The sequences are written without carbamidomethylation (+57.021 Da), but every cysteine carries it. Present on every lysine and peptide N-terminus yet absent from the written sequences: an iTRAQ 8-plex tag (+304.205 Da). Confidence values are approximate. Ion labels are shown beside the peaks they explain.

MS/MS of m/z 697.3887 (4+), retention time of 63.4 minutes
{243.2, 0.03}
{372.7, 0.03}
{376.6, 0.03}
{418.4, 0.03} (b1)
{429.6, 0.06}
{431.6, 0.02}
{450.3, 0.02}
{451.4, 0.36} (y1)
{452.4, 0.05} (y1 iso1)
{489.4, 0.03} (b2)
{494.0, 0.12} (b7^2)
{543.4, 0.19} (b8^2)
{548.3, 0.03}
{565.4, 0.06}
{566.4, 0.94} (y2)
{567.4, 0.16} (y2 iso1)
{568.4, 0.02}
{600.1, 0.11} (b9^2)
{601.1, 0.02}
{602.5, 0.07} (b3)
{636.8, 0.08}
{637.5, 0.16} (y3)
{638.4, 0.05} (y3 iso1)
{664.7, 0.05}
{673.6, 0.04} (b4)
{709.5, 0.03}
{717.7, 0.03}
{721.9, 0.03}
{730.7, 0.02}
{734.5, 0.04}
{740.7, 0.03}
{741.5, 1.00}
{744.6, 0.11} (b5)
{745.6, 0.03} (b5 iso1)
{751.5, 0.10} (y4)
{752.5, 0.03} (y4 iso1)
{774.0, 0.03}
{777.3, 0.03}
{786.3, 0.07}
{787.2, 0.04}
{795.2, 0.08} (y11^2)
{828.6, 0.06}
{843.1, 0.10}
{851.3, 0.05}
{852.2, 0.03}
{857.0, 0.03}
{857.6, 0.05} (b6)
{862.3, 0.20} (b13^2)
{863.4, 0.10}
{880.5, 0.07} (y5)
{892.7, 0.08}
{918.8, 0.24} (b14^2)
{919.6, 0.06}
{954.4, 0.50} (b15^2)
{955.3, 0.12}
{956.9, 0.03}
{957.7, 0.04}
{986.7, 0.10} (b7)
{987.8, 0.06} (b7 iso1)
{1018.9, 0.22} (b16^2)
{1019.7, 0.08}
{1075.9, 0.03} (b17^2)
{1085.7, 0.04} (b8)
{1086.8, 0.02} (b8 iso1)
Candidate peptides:
* IAIAALEVLEEEHLAENADK (prob. 0.99)
Chemical formula: C109[13C]14H204N30[15N]2O40 | Error: -2.4 ppm | Residues the ladder does not order: E10-H13

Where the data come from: The sample analysed here came from Rattus rattus. Experimental condition: material: INS-1E insulinoma cells; strain: INS-1E. Cleavage enzyme: trypsin. Instrument and fragmentation method: LTQ Orbitrap Velos, CID. The fragment scans are low resolution (about ±0.5 m/z).